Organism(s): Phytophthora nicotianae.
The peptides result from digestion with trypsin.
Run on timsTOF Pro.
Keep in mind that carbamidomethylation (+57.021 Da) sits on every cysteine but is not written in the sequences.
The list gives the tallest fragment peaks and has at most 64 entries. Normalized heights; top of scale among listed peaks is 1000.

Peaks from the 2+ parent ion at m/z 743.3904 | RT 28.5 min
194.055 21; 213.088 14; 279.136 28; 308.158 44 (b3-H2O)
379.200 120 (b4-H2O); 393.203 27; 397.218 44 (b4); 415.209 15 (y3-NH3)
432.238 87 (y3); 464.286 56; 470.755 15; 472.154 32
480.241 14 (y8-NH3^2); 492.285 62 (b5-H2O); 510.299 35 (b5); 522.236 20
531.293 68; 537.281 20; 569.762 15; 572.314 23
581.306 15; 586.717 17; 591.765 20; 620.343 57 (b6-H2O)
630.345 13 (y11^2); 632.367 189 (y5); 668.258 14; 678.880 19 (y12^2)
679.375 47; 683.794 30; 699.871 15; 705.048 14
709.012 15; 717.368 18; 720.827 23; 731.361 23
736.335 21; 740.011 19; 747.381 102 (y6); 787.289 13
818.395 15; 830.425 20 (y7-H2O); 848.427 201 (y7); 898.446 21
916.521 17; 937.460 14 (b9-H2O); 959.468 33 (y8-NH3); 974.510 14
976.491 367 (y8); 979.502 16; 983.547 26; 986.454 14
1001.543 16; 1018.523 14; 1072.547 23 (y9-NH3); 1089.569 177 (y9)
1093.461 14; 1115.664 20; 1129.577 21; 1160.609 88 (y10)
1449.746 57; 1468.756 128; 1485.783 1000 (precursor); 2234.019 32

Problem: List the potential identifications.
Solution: EPVALQTDTVAWR
Reliability: 99%